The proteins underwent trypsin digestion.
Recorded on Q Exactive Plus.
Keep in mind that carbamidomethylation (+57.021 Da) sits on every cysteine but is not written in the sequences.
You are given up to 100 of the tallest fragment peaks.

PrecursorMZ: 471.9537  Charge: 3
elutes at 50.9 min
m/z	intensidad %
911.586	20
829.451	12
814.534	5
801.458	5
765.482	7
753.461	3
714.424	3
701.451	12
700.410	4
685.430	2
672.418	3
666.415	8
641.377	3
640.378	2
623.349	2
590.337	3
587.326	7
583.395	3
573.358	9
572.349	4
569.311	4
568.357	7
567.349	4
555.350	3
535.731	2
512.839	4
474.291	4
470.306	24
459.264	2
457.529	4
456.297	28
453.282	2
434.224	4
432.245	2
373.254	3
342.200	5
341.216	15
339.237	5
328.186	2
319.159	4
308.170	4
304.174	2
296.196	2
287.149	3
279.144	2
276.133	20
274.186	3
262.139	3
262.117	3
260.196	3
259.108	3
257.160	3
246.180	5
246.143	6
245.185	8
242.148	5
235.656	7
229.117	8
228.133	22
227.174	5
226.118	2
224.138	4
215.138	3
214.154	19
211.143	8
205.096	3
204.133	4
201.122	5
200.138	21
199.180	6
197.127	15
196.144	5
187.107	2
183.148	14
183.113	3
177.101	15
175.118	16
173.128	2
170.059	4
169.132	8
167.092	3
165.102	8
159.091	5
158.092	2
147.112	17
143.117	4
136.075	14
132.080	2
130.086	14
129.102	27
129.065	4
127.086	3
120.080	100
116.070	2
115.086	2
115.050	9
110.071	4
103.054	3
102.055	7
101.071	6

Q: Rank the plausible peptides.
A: GGFQIPLKVEVVK, probability 99%

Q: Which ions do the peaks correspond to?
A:
147.112  y1
246.180  y2
173.128  y3 2+
474.291  y4
573.358  y5
701.451  y6
814.534  y7
911.586  y8
456.297  y8 2+
512.839  y9 2+
115.050  b2
262.117  b3
129.102  y1-H2O
130.086  y1-NH3
555.350  y5-H2O
568.357  y10-NH3 2+
328.186  VEV internal
339.237  PLK internal
567.349  PLKVE internal
666.415  PLKVEV internal
101.071  Imm-Q
102.055  Imm-E
120.080  Imm-F

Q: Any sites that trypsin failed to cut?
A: The peptide has 1, after K8.